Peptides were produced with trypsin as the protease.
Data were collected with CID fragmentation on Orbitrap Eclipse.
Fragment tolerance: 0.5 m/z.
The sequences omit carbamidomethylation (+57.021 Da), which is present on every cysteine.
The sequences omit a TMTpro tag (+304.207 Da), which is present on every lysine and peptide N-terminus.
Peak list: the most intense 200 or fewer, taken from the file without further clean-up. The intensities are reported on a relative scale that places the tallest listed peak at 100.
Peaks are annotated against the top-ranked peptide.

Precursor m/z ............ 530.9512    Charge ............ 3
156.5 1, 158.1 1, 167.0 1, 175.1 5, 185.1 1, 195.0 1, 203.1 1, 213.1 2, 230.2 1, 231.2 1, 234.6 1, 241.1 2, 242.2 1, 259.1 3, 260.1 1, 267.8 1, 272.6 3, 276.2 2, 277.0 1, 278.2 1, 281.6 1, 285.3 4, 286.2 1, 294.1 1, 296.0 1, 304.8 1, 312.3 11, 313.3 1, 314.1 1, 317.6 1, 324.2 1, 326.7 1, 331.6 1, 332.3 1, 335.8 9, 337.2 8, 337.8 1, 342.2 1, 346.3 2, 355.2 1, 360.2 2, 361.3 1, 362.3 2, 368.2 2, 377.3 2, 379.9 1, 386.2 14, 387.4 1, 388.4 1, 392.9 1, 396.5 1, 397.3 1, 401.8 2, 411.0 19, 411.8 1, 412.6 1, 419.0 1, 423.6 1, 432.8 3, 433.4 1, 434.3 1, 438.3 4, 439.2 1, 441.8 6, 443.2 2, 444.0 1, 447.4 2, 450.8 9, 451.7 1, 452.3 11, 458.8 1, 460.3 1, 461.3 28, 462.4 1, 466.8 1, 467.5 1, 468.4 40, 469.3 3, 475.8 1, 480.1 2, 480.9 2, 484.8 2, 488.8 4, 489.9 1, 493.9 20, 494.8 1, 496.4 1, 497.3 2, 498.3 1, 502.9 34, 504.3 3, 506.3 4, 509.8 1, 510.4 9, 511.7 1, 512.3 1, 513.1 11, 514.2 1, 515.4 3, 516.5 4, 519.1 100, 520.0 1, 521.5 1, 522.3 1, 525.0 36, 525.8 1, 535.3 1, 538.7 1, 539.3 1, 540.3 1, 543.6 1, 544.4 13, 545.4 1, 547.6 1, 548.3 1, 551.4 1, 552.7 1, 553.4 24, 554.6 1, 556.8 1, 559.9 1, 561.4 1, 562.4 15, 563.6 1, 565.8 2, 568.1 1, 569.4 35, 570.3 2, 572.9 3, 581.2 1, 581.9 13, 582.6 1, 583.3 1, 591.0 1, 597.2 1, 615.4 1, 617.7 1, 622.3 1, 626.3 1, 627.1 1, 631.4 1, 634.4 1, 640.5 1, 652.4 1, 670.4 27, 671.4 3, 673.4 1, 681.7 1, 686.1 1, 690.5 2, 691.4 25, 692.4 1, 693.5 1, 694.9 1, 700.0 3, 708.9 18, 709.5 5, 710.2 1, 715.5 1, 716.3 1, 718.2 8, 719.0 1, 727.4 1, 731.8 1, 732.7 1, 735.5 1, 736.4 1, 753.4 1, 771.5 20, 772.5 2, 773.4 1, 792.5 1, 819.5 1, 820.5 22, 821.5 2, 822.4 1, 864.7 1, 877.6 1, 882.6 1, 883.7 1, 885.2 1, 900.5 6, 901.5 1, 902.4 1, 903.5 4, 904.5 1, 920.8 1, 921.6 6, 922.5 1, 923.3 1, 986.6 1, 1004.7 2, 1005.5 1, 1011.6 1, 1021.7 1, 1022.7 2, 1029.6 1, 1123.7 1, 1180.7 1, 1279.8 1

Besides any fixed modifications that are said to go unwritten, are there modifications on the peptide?
None.

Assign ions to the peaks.
y1 +R = 175.1 | y2 +H = 312.3 | y4 +GV = 468.4 | y5 +T = 569.4 | y5++ = 285.3 | y6 +T = 670.4 | y6++ = 335.8 | y7 +T = 771.5 | y7++ = 386.2 | y8 +E = 900.5 | y8++ = 450.8 | y9++ +E = 515.4 | y10++ +T = 565.8 | b3 +GVT = 562.4 | b4 +E = 691.4 | b5 +E = 820.5 | b6 +T = 921.6 | b11++ = 708.9 | y8-H2O++ = 441.8 | y9-H2O++ = 506.3 | b3-H2O = 544.4 | b6-H2O = 903.5 | b6-H2O++ = 452.3 | b7-H2O++ = 502.9 | b8-H2O++ = 553.4 | b9-H2O++ = 581.9 | b11-H2O++ = 700.0 | y11+++ or b5++ = 411.0 | b2 or b6++ = 461.3 | precursor-H2O+++ = 525.0 | y4 isotope = 469.3 | b3-H2O isotope = 545.4 | b3 isotope = 563.6 | y5 isotope = 570.3 | y6 isotope = 671.4 | b4 isotope = 692.4 | y7 isotope = 772.5 | b5 isotope = 821.5 | y8 isotope = 901.5 | b6-H2O isotope = 904.5 | b6 isotope = 922.5

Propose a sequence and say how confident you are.
- GVTEETTTGVHR	secure

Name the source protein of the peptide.
Adenosylhomocysteinase (ahcY, A0A5P2B588), residues 206 to 217.

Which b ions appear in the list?
b3, b4, b5, b6 and b11.

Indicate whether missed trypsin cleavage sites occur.
No.